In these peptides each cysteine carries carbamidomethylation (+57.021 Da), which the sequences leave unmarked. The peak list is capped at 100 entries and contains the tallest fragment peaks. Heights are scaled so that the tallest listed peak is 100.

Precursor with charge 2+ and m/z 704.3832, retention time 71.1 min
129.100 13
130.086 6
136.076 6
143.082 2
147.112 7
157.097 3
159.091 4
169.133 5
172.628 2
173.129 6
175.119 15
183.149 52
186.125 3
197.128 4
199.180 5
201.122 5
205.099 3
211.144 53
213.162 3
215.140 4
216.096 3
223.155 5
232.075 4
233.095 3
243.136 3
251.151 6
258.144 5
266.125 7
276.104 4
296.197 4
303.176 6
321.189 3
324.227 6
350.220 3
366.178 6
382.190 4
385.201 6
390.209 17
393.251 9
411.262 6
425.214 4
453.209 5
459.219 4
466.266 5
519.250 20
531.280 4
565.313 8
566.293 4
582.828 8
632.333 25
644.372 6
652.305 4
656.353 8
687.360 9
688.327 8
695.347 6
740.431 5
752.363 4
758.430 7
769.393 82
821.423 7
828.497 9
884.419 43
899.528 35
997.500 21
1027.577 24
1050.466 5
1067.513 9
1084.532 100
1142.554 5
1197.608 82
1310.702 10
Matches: {"PLLSLDHIESQR": 0.99}
Modified residues: none | Chemical formula: C61H102N18O20 | Monoisotopic mass: 1406.7518 Da | Precursor error: +0.0 ppm | Share of listed intensity explained: 68% | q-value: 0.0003 | Source protein: NADH dehydrogenase [ubiquinone] 1 alpha subcomplex subunit 6 (g.12955, A0A1B6EMT6) | Position in protein: 17-28 | Precursor neutral mass: 1406.752 Da | Order not shown by the fragments: none
Assignments: 175.119: y1, 303.176: y2, 390.209: y3, 519.250: y4, 632.333: y5, 769.393: y6, 385.201: y6 2+, 884.419: y7, 997.500: y8, 1084.532: y9, 1197.608: y10, 1310.702: y11, 211.144: b2, 324.227: b3, 411.262: b4, 752.363: y6-NH3, 1067.513: y9-NH3, 393.251: b4-H2O, 183.149: a2, 173.129: int LS-CO, 201.122: int LS, 216.096: int SQ, 223.155: int HI-CO, 251.151: int HI, 366.178: int LDH, 453.209: int SLDH

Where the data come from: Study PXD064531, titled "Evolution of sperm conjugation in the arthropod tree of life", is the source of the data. Experimental condition: organism: Cuerna striata; material: spermatostyles (pooled from several males); extract: SDS-PAGE gel slice, in-gel tryptic digest; fraction: gel slice 3. Digestion enzyme: trypsin. The instrument in this experiment was Orbitrap Fusion Lumos.